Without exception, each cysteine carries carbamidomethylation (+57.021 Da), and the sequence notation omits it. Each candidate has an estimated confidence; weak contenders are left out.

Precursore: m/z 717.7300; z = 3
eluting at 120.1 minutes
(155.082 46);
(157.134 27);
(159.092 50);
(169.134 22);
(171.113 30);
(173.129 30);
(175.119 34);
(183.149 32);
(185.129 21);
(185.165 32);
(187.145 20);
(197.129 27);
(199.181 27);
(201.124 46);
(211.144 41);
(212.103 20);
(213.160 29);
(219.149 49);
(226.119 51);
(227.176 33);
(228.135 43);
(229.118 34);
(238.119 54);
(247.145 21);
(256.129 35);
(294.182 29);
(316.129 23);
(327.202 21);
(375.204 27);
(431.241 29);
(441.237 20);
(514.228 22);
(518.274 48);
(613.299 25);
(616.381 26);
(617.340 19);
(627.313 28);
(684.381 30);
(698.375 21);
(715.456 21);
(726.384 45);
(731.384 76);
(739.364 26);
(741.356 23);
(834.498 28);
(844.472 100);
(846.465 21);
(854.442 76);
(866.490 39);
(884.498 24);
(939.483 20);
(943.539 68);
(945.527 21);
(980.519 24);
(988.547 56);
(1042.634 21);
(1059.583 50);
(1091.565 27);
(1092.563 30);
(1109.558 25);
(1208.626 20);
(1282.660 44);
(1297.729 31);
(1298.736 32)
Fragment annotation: 294.18 is y2 +FK; 431.24 is y3 +H; 518.27 is y4 +S; 617.34 is y5 +V; 731.38 is y6 +N; 844.47 is y7 +I; 943.54 is y8 +V; 1297.73 is y12; 211.14 is b2 +LP; 441.24 is b4 +TE; 627.31 is b5 +W; 726.38 is b6 +V; 854.44 is b7 +Q; 1109.56 is b10 +PGT; 1208.63 is b11 +V; 1091.57 is b10-H2O; 183.15 is a2; 238.12 is int. PGT-H2O; 256.13 is int. PGT; 327.20 is int. VIN; 514.23 is int. PTEW; 613.30 is int. PTEWV; 741.36 is int. PTEWVQ; 159.09 is imm W; 1092.56 is b10-H2O+i; 1298.74 is y12+i
Likeliest peptide: LPTEWVQPGTVVINVSHFK [0.99]
Mods: none
Theoretical neutral mass: 2150.1524 Da
Matched intensity: 46%
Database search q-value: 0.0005
Another precursor seems to contribute: FVQAGSEVSALLGR, 2+, precursor 717.40. Ions: 175.12 is y1; 247.15 is b2; 375.20 is b3; 616.38 is y6; 988.55 is y10; 1059.58 is y11

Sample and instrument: The peptides come from proteins digested with trypsin. The peptides were measured on Q Exactive.